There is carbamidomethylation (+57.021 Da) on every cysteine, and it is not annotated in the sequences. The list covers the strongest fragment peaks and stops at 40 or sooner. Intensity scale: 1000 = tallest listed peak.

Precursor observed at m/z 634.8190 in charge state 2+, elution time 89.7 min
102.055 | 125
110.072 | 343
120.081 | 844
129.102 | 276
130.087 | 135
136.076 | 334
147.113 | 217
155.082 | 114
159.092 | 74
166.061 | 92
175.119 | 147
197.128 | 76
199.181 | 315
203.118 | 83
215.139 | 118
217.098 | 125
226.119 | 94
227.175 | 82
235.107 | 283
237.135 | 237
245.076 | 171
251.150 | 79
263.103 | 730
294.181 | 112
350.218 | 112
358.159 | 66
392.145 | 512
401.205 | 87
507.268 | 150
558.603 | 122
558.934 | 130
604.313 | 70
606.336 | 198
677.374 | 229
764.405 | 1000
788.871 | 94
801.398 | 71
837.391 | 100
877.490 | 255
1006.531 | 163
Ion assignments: 102.06 E immonium; 120.08 F immonium; 175.12 y1; 235.11 a2; 245.08 DE internal; 263.10 b2; 358.16 DEI internal; 392.15 b3; 401.21 EISA internal; 507.27 y4; 606.34 y5; 677.37 y6; 764.41 y7; 877.49 y8; 1006.53 y9
Top hit: FDEISAVNFAR
Reliability: 99%
PTMs: none
Calculated mass: 1267.6197 Da
Mass error: +3.0 ppm
Intensity explained: 58%
Protein match: FACT complex subunit SSRP1 (NEMVEDRAFT_v1g110962, A7SAG6)
Protein positions: 362-372
Taxon: Nematostella vectensis
Neutral mass: 1267.623 Da
Order not fixed by the main ion series: F1-D2, N8-A10

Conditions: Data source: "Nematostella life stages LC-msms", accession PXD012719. Sample: Nematostella vectensis. Proteolytic enzyme: trypsin. MS/MS on Q Exactive, fragmentation by HCD.